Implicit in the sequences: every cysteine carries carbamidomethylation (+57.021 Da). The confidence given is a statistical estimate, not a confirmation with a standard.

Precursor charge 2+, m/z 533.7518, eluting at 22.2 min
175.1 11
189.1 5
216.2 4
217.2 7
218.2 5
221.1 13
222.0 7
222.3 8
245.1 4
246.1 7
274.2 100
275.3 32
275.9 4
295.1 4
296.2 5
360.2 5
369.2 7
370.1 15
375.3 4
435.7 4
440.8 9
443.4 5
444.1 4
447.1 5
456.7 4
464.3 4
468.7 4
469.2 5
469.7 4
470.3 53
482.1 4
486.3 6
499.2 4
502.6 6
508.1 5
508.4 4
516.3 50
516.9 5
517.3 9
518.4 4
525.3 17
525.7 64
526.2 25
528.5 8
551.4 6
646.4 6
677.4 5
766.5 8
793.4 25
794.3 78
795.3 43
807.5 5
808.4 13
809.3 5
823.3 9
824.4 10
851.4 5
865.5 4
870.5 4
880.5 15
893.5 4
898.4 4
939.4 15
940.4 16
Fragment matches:
mz,ion
175.1,y1
274.2,y2
525.7,precursor-NH3^2
793.4,b7
807.5,y7
Proposed peptide: KMMGTEDVR
Conf.: 0.90
Not ruled out: none in contention
PTMs: none; Elemental formula: C42H75N13O15S2; Monoisotopic mass: 1065.4947 Da; Share of listed intensity explained: 24%; Cleavages seen: 3 of 8; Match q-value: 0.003; Protein match: 60S ribosomal protein L31 (AB1Y20_016832, A0AB34I946); Protein positions: 51-59; Protein's organism: Prymnesium parvum; Observed mass: 1065.489 Da; Residues whose order the peaks leave open: K1-M2, M3-D7

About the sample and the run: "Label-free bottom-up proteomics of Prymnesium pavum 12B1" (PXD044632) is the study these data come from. The sample was sourced from Prymnesium parvum. Sample details: strain: 12B1; material: lyophilized cell pellet; extract: tryptic peptides (urea/SDS lysate). Protease: trypsin. These are CID spectra acquired on Orbitrap Fusion. Low-resolution MS/MS; allow 0.5 m/z on fragment masses.